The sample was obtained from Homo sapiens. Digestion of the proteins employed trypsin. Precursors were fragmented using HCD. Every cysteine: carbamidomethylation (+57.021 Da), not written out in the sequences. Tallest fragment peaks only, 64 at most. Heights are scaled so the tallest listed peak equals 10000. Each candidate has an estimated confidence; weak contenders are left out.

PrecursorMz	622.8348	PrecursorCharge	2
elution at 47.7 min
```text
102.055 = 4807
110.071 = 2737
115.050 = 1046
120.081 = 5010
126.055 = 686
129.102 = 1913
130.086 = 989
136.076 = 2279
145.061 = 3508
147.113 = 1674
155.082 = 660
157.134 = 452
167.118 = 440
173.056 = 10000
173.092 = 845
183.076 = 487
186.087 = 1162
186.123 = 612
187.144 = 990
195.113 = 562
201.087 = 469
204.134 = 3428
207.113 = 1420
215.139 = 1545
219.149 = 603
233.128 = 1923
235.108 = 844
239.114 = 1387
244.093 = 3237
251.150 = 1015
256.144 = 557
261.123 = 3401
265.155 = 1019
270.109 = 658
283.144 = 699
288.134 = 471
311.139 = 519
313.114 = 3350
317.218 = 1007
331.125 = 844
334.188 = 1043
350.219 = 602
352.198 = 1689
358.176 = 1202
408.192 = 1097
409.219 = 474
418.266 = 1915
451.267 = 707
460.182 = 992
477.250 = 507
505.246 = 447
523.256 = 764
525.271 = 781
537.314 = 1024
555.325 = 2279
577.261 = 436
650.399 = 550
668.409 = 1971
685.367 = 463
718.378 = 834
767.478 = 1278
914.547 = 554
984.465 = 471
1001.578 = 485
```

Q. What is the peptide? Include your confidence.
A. (carb)-EASFVLHTIGK [near certain]

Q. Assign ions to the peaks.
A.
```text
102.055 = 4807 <imm. E>
110.071 = 2737 <imm. H>
115.050 = 1046 <n/a>
120.081 = 5010 <imm. F>
126.055 = 686 <n/a>
129.102 = 1913 <y1-H2O>
130.086 = 989 <y1-NH3>
136.076 = 2279 <n/a>
145.061 = 3508 <a1>
147.113 = 1674 <y1>
155.082 = 660 <n/a>
157.134 = 452 <n/a>
167.118 = 440 <n/a>
173.056 = 10000 <b1>
173.092 = 845 <n/a>
183.076 = 487 <n/a>
186.087 = 1162 <n/a>
186.123 = 612 <y2-H2O>
187.144 = 990 <int TI-CO>
195.113 = 562 <n/a>
201.087 = 469 <n/a>
204.134 = 3428 <y2>
207.113 = 1420 <int SF-CO>
215.139 = 1545 <int TI>
219.149 = 603 <n/a>
233.128 = 1923 <n/a>
235.108 = 844 <int SF>
239.114 = 1387 <int HT>
244.093 = 3237 <b2>
251.150 = 1015 <int LH>
256.144 = 557 <n/a>
261.123 = 3401 <n/a>
265.155 = 1019 <n/a>
270.109 = 658 <n/a>
283.144 = 699 <n/a>
288.134 = 471 <n/a>
311.139 = 519 <n/a>
313.114 = 3350 <b3-H2O>
317.218 = 1007 <y3>
331.125 = 844 <b3>
334.188 = 1043 <int LHT-H2O>
350.219 = 602 <int VLH>
352.198 = 1689 <int LHT>
358.176 = 1202 <n/a>
408.192 = 1097 <n/a>
409.219 = 474 <int HTIG>
418.266 = 1915 <y4>
451.267 = 707 <int VLHT>
460.182 = 992 <b4-H2O>
477.250 = 507 <n/a>
505.246 = 447 <n/a>
523.256 = 764 <n/a>
525.271 = 781 <n/a>
537.314 = 1024 <y5-H2O>
555.325 = 2279 <y5>
577.261 = 436 <b5>
650.399 = 550 <y6-H2O>
668.409 = 1971 <y6>
685.367 = 463 <n/a>
718.378 = 834 <n/a>
767.478 = 1278 <y7>
914.547 = 554 <y8>
984.465 = 471 <n/a>
1001.578 = 485 <y9>
```

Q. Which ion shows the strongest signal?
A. That peak, m/z 173.056, is b1: the first residue (E), charge 1+.

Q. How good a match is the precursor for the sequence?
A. Calculated m/z: 622.8353; error: -0.8 ppm.